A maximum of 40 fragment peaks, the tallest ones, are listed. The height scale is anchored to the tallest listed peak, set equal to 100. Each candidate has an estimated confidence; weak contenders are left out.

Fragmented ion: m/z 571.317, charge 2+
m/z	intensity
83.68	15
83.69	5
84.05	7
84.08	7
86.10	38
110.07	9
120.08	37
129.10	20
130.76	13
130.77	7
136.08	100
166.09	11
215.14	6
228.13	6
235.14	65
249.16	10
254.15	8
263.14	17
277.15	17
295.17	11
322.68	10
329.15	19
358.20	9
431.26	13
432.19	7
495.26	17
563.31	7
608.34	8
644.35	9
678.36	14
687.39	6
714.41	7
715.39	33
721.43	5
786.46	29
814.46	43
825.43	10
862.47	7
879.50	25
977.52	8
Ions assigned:
| m/z | ion |
|---|---|
| 166.09 | y1 +F |
| 495.26 | y4 +SKN |
| 608.34 | y5 +I |
| 721.43 | y6 +L |
| 879.50 | y8 +GT |
| 263.14 | b2 +YV |
| 862.47 | y8-17 |
| 235.14 | a2 |
| 215.14 | TL internal |
| 84.08 | Imm-K-17 |
| 86.10 | Imm-L/I |
| 120.08 | Imm-F |
| 136.08 | Imm-Y |
ID: YVGTLISKNF
Confidence: 99%
Calculated mass: 1140.6179 Da; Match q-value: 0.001; Neutral mass: 1140.619 Da; Order not fixed by the main ion series: Y1-V2, G3-T4, S7-N9

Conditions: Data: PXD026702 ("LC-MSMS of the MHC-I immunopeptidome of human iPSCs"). The sample was sourced from Homo sapiens. Sample details: strain: Fibro-iPSC; material: cells; treatment: untreated; extract: MHC class I immunoprecipitation (W6/32). Proteolytic digestion was not part of the sample preparation. The mass spectrometer used for acquisition was Q Exactive HF.